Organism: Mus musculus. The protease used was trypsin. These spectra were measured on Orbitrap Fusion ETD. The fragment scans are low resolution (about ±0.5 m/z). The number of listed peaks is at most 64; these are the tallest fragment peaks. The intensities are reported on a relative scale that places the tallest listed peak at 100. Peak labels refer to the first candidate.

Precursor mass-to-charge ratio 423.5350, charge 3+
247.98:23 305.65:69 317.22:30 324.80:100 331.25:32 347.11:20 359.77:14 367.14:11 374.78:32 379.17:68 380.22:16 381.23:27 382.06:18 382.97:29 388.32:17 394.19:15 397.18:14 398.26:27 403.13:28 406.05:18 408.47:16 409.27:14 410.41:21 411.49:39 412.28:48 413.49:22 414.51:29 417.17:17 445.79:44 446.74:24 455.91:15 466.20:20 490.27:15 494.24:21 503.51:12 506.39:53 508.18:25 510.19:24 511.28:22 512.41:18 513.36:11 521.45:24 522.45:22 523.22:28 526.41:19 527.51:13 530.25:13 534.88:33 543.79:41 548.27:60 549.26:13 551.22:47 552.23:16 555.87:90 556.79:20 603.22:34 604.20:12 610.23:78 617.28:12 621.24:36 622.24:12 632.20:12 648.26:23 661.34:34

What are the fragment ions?
347.11 [y3], 494.24 [y4], 551.22 [y5], 648.26 [y6], 324.80 [y6(2+)], 398.26 [y7(2+)], 455.91 [y8(2+)], 506.39 [y9(2+)], 555.87 [y10(2+)], 621.24 [b6], 359.77 [b7(2+)], 388.32 [b8(2+)], 552.23 [y5 isotope], 622.24 [b6 isotope]

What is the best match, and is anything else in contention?
GTVTDFPGFDGR
Match probability: 99%
Competing matches: none close

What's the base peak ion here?
mz=324.80; ion=y6(2+); description=the last 6 residues (PGFDGR), charge 2+

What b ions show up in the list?
b6, b7 and b8.

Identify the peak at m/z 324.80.
m/z 324.80 represents y6(2+), namely the last 6 residues (PGFDGR), charge 2+.